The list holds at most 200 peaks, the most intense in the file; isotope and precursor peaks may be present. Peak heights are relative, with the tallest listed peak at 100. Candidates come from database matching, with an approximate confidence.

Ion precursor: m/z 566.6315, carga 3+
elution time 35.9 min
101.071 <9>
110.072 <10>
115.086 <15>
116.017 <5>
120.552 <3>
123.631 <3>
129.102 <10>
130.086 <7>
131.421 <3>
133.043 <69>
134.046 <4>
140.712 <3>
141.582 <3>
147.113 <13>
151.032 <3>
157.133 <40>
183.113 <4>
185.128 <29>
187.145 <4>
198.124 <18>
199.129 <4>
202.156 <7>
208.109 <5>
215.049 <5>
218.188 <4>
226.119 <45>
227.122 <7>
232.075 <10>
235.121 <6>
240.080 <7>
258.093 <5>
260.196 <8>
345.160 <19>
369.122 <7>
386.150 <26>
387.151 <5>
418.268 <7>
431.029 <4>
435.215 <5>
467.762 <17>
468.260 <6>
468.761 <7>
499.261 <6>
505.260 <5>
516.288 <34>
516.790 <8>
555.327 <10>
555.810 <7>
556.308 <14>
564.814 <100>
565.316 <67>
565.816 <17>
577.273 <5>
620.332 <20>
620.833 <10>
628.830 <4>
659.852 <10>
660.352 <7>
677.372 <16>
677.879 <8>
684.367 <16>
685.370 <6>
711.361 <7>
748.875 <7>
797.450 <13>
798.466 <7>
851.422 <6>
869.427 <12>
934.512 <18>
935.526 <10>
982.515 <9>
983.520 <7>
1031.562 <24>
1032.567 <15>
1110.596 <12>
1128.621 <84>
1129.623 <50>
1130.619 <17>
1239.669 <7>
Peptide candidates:
1. LAC(cam)PQPPHIEHGTIK | 99%
Modifications: carbamidomethylation on C3; Intensity explained: 84%; Bonds covered: 11 of 14; Source protein: Complement factor H isoform X1 (CFH, A0A6P9ETT6); Residues: 580-594; Protein's organism: Zalophus californianus; Observed mass: 1696.873 Da
Fragment matches:
| m/z | ion |
|---|---|
| 564.814 | y10++ |
| 1128.621 | y10 |
| 133.043 | Imm-C(cam) |
| 565.316 | y10++ isotope |
| 1129.623 | y10 isotope |
| 226.119 | int(PQ) |
| 157.133 | a2 |
| 516.288 | y9++ |
| 185.128 | b2 |
| 386.150 | int(C(cam)PQ) |
| 1031.562 | y9 |
| 620.332 | y11-NH3++ |
| 345.160 | b3 |
| 934.512 | y8 |
| 198.124 | int(PQ-CO) |
| 565.816 | y10++ 2nd isotope |
| 1130.619 | y10 2nd isotope |
| 467.762 | y8++ |
| 677.372 | y12++ |
| 684.367 | y6 |
| 1032.567 | y9 isotope |
| 556.308 | y10-NH3++ |
| 797.450 | y7 |
| 147.113 | y1 |
| 1110.596 | y10-H2O |
| 129.102 | y1-H2O |
| 232.075 | int(AC(cam)) |
| 555.327 | y5 |
| 620.833 | y11-NH3++ isotope |
| 110.072 | Imm-H |
| 101.071 | Imm-Q |
| 260.196 | y2 |
| 516.790 | y9++ isotope |
| 677.879 | y12++ isotope |
| 1239.669 | y11-NH3 |
| 748.875 | y13-NH3++ |
| 227.122 | int(PQ) isotope |
| 418.268 | y4 |
| 555.810 | y10-H2O++ |
| 711.361 | int(PPHIEH) |
| 130.086 | y1-NH3 |
| 685.370 | y6 isotope |
| 235.121 | int(PH) |
| 468.260 | y8++ isotope |
| 505.260 | y13+++ |
| 387.151 | int(C(cam)PQ) isotope |
| 258.093 | int(C(cam)P) |
| 134.046 | Imm-C(cam) isotope |
| 199.129 | int(PQ-CO) isotope |

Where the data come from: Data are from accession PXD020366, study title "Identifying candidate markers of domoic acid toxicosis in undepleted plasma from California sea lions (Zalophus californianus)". Sample origin: Zalophus californianus. Conditions of this sample: material: plasma, undepleted. Proteins were digested with trypsin. Mass spectrometer used: Orbitrap Fusion Lumos.